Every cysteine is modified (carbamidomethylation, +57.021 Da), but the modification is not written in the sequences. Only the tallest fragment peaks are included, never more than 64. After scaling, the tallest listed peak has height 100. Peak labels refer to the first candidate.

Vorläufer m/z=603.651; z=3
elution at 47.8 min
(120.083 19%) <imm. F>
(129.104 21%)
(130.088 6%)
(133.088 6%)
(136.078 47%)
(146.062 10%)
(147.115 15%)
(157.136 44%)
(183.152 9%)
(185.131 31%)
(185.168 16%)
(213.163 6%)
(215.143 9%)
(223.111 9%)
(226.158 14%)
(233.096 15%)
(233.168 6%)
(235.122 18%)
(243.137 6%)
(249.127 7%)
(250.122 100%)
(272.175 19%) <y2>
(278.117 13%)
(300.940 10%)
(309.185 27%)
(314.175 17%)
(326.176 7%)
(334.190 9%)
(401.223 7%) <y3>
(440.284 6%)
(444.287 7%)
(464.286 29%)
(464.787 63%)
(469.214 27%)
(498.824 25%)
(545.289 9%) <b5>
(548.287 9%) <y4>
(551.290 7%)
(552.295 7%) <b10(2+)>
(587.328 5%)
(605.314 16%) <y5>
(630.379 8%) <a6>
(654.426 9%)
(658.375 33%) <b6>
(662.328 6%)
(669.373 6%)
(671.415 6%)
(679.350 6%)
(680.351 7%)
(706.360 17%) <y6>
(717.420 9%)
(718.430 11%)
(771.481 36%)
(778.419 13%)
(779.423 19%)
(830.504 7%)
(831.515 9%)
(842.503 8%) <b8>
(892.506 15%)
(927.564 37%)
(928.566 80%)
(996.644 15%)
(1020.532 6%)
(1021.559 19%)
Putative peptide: RFPGSIIANM(ox)TGFEPR
Probability: 90%
Modified residues: oxidation on M10
Formula: C80H125N23O23S
Calculated monoisotopic mass: 1807.9039 Da
Share of listed intensity explained: 14%
Bonds covered: 8 of 15
Species: Carnobacterium maltaromaticum
Order taken from the database: R1-S5, I7-A8, N9-M10, P15-R16
Probably co-isolated: ALEIVQQEFK, charge 2, m/z 602.84; its peaks: y1 147.115, b2 185.131, b3 314.175, y4 551.290, y5 679.350, y6 778.419

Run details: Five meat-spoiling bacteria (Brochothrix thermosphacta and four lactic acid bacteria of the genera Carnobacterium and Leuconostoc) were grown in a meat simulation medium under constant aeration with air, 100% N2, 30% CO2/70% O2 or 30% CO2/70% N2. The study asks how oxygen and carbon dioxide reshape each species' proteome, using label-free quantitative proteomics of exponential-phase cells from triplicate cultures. Digestion protease: trypsin. Which instrument and fragmentation? Q Exactive HF-X and HCD.